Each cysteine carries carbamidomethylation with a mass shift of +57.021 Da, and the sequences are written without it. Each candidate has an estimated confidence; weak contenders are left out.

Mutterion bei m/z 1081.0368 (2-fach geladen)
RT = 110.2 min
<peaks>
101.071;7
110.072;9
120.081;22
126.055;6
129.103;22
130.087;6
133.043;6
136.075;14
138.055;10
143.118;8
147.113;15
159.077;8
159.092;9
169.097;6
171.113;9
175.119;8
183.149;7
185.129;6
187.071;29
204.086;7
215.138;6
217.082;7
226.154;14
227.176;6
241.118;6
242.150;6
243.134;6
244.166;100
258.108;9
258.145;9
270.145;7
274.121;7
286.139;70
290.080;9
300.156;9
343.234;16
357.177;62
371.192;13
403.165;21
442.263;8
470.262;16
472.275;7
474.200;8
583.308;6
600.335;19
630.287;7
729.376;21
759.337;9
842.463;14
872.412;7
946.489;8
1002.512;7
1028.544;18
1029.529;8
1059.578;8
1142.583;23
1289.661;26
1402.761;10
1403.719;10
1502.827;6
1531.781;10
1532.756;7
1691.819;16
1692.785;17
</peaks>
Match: DAVALCELFNWLEQEVPK 0.99
Mods: only the fixed ones; Chemical formula: C98H149N23O30S; Explained intensity: 79%; Bonds covered: 16 of 17; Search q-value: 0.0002; Source protein: Xaa-Pro aminopeptidase 1 (Xpnpep1, Q6P1B1); Organism: Mus musculus; Residues the ladder does not order: D1-A2
Peak assignments:
<peaks>
101.071;7 Imm-Q
110.072;9 unknown
120.081;22 Imm-F
126.055;6 unknown
129.103;22 y1-H2O
130.087;6 y1-NH3
133.043;6 Imm-C(cam)
136.075;14 unknown
138.055;10 unknown
143.118;8 internal-AV-CO
147.113;15 y1
159.077;8 a2
159.092;9 Imm-W
169.097;6 unknown
171.113;9 internal-AV
175.119;8 unknown
183.149;7 unknown
185.129;6 internal-AL
187.071;29 b2
204.086;7 unknown
215.138;6 internal-EL-CO
217.082;7 unknown
226.154;14 y2-H2O
227.176;6 unknown
241.118;6 unknown
242.150;6 internal-AVA
243.134;6 internal-EL
244.166;100 y2
258.108;9 internal-EQ
258.145;9 a3
270.145;7 unknown
274.121;7 internal-LC
286.139;70 b3
290.080;9 internal-CE
300.156;9 unknown
343.234;16 y3
357.177;62 b4
371.192;13 internal-LEQ
403.165;21 internal-LCE
442.263;8 a5
470.262;16 b5
472.275;7 y4
474.200;8 internal-ALCE
583.308;6 y5-NH3
600.335;19 y5
630.287;7 b6
729.376;21 y6
759.337;9 b7
842.463;14 y7
872.412;7 b8
946.489;8 unknown
1002.512;7 unknown
1028.544;18 y8
1029.529;8 unknown
1059.578;8 unknown
1142.583;23 y9
1289.661;26 y10
1402.761;10 unknown
1403.719;10 unknown
1502.827;6 unknown
1531.781;10 y12
1532.756;7 unknown
1691.819;16 y13
1692.785;17 unknown
</peaks>

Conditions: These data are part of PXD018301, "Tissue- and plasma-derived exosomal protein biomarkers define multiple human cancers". Organisms in this study: Homo sapiens and Mus musculus. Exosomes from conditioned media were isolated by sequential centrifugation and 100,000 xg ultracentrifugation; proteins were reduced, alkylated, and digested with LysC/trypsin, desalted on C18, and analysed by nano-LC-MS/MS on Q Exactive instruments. Sample conditions: strain: 4T1 (breast cancer cell line); material: exosomes from cell culture supernatant; extract: sequential ultracentrifugation, tryptic digest. Proteolytic enzyme: trypsin. Fragmentation mode: HCD.